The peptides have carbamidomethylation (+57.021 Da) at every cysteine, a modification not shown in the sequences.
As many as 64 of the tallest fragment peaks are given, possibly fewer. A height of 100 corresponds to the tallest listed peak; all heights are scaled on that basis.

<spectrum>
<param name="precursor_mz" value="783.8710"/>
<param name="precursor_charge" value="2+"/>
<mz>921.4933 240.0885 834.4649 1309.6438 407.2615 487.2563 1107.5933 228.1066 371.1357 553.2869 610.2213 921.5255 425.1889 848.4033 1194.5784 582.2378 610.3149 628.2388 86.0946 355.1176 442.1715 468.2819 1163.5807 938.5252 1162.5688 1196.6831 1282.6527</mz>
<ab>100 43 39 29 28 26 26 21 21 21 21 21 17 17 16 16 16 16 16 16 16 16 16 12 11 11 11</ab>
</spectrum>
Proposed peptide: EQDSWSEAGGILFK
Match confidence: 90%
Elemental formula: C70H103N17O24; Calculated mass: 1565.7362 Da; Mass error: -5.6 ppm; Cleavages seen: 5 of 13; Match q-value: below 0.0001; Protein match: Chromatin assembly factor 1 subunit A (CHAF1A, Q13111); Position in protein: 221-234; Neutral mass: 1565.727 Da
Labelled peaks: 86.0946 is immonium L/I | 355.1176 is b3-H2O | 407.2615 is y3 | 628.2388 is b5-H2O | 834.4649 is y8 | 921.4933 is y9 | 1107.5933 is y10 | 1309.6438 is y12

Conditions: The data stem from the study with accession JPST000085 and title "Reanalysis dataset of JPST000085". Sampled organism(s): Homo sapiens. The sample: strain: 585A1 induced pluripotent stem cell line; material: cells. Proteolysis was carried out with trypsin. These spectra were measured on TripleTOF 5600.